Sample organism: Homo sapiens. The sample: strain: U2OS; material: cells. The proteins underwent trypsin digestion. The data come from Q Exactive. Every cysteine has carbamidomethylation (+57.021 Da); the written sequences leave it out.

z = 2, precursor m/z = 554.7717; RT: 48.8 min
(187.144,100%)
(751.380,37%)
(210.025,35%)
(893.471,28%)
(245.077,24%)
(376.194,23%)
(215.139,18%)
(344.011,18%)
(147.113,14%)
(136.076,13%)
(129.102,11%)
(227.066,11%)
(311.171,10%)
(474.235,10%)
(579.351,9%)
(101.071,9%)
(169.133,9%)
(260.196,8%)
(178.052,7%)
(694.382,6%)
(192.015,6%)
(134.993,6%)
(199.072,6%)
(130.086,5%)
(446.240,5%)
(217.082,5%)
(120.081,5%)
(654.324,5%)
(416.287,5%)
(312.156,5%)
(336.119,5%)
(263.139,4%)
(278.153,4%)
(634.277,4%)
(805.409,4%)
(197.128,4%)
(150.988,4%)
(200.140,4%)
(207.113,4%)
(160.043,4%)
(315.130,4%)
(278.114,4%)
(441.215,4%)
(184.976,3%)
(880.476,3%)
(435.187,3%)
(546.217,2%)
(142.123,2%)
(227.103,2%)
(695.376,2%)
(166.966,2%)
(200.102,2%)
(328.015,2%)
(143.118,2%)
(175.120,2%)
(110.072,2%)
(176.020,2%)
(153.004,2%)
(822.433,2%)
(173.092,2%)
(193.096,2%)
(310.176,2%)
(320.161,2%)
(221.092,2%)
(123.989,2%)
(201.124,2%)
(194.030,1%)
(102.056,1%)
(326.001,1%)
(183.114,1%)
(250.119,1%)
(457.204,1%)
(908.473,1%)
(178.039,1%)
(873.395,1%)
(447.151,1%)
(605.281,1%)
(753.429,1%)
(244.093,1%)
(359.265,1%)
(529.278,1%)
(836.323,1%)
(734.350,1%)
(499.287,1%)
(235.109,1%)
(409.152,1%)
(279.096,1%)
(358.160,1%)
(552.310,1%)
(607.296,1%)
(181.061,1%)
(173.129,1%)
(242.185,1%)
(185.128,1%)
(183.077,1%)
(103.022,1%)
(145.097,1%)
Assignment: EDIPVNYMK (0.99)
PTMs: none; Formula: C49H77N11O16S; Mass error: +1.6 ppm; Matched intensity: 31%; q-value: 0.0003; Protein: Beta-hexosaminidase subunit alpha (HEXA, P06865); Species: Homo sapiens; Observed mass: 1107.529 Da; Order not fixed by the main ion series: E1-D2, V5-N6
Fragment annotation: 102.056 a1, 129.102 y1-H2O, 130.086 y1-NH3, 136.076 imm. Y, 147.113 y1, 217.082 a2, 227.066 b2-H2O, 245.077 b2, 278.153 y2, 311.171 PVN internal, 358.160 b3, 376.194 y6^2, 409.152 NYM internal, 441.215 y3, 474.235 PVNY internal, 654.324 y5, 734.350 y6-NH3, 751.380 y6
Further peaks fit a co-eluting peptide: TIAQDYGVLK, 2+, precursor 554.31. Ions: 215.139 b2, 260.196 y2, 359.265 y3, 416.287 y4, 579.351 y5, 822.433 y7, 893.471 y8